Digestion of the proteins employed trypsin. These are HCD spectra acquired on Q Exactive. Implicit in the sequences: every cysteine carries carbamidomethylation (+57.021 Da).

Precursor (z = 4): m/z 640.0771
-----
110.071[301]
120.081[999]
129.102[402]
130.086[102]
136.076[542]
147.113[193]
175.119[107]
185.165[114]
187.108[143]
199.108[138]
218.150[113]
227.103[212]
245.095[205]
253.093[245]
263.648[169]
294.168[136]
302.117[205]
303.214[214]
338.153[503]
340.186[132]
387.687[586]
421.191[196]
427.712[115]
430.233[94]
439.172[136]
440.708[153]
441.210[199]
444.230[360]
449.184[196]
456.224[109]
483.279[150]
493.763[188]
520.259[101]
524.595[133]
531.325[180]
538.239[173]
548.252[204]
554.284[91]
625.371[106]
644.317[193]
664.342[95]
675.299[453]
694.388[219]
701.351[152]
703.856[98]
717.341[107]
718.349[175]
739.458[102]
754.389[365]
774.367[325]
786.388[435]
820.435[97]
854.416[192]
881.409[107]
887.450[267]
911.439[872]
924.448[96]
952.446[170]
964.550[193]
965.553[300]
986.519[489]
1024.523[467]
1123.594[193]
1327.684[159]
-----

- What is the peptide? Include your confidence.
  DHWVHVLVPM(ox)GFVIGCYLDRK
Conf.: 99%

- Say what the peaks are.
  [(110.071, "Imm-H"), (120.081, "Imm-F"), (129.102, "y(1)-H2O"), (130.086, "y(1)-NH3"), (136.076, "Imm-Y"), (147.113, "y(1)"), (245.095, "int PM(ox)"), (253.093, "b(2)"), (302.117, "int PM(ox)G"), (303.214, "y(2)"), (338.153, "b(5)(2+)"), (387.687, "b(6)(2+)"), (427.712, "y(6)(2+)"), (439.172, "b(3)"), (444.230, "b(7)(2+)"), (449.184, "int PM(ox)GF"), (456.224, "y(7)(2+)"), (493.763, "b(8)(2+)"), (524.595, "y(13)(3+)"), (531.325, "y(4)"), (538.239, "b(4)"), (548.252, "int PM(ox)GFV"), (644.317, "b(11)(2+)"), (664.342, "y(11)(2+)"), (675.299, "b(5)"), (694.388, "y(5)"), (754.389, "y(13)-CH4SO(2+)"), (774.367, "b(6)"), (786.388, "y(13)(2+)"), (854.416, "y(6)"), (887.450, "b(7)"), (911.439, "y(7)"), (986.519, "b(8)"), (1024.523, "y(8)"), (1123.594, "y(9)"), (1327.684, "y(11)")]